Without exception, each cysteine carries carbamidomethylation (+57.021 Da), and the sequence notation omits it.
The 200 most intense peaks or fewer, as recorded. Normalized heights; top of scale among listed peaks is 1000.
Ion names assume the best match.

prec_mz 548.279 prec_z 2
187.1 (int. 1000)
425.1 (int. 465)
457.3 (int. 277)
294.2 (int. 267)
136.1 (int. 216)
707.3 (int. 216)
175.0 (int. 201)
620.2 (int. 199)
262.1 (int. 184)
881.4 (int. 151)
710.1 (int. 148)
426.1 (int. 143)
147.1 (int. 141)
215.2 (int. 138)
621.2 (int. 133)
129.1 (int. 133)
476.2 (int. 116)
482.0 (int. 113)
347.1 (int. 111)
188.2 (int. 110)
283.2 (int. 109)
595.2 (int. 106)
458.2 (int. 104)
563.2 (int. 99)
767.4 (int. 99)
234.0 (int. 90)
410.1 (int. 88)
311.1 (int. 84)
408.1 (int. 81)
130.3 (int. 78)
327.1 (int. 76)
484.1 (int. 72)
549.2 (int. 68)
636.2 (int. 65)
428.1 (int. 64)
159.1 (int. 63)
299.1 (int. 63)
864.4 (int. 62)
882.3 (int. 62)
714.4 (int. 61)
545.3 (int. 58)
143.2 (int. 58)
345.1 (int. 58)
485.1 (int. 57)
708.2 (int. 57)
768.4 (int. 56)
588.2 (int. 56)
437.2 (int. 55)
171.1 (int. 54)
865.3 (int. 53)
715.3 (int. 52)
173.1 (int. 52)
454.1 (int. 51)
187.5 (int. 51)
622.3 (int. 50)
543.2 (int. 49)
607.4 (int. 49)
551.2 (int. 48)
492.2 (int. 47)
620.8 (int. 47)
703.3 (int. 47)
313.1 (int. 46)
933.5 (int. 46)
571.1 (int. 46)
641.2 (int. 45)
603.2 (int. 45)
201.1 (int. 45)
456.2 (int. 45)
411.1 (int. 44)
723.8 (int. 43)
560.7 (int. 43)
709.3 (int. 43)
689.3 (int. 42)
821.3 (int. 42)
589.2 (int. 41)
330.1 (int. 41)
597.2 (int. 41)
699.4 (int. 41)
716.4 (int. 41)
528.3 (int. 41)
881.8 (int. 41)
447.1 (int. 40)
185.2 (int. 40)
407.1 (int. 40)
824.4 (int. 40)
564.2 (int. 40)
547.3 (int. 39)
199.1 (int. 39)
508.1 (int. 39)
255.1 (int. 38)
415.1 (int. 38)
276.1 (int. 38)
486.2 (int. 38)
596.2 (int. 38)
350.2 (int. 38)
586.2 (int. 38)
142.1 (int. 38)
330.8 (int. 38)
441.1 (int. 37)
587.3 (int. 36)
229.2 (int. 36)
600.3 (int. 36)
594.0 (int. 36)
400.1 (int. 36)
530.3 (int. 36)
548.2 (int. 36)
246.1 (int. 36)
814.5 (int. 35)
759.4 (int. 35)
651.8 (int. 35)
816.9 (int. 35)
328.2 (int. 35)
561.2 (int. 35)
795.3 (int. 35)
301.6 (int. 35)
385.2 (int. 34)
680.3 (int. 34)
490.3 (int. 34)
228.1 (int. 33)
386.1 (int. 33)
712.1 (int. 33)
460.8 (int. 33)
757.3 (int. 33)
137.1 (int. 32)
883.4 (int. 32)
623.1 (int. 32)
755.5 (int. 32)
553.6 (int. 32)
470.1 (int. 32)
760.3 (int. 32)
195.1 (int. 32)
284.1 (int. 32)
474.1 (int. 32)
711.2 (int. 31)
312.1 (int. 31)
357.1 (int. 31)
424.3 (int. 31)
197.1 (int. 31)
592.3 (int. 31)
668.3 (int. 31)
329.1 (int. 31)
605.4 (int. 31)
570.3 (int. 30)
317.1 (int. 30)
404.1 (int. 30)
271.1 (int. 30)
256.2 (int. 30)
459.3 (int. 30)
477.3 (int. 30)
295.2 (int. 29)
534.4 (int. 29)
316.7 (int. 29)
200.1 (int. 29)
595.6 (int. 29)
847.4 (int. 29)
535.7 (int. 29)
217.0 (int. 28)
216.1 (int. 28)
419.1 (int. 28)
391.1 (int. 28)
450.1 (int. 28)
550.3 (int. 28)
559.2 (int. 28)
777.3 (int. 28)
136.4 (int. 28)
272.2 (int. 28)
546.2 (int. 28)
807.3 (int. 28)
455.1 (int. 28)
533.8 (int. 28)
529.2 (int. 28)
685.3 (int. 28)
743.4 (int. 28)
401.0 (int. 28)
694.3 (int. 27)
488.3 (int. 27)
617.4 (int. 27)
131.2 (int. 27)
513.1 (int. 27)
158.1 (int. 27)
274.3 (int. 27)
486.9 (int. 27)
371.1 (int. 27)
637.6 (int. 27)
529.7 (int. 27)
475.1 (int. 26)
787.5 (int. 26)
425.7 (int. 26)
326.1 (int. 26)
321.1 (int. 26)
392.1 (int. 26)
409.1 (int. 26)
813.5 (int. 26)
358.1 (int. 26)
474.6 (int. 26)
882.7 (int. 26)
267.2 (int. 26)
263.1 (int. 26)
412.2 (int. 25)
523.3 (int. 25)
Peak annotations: 147.1 y1 +K, 294.2 y2 +F, 457.3 y3 +Y, 620.2 y4 +Y, 767.4 y5 +F, 881.4 y6 +N, 215.2 b2 +TL, 476.2 b4 +NF, 129.1 y1-H2O, 197.1 b2-H2O, 311.1 b3-H2O, 187.1 a2, 136.1 Y immonium, 458.2 y3 isotope, 477.3 b4 isotope, 768.4 y5 isotope
Putative peptide: TLNFYYFK [0.99]
Elemental formula: C56H74N10O13
Theoretical neutral mass: 1094.5437 Da
Source protein: Glycosyl transferase, group 1 (Tery_1135, Q116S7)
Taxon: Trichodesmium erythraeum
Precursor neutral mass: 1094.543 Da
Order not fixed by the main ion series: T1-L2

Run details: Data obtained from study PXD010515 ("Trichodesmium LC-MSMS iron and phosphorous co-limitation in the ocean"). Sampled organism(s): Trichodesmium erythraeum IMS101. Recorded for this sample: strain: IMS101. The proteins had been digested by trypsin. Note that the instrument was Orbitrap Fusion. The fragment scans are low resolution (about ±0.5 m/z).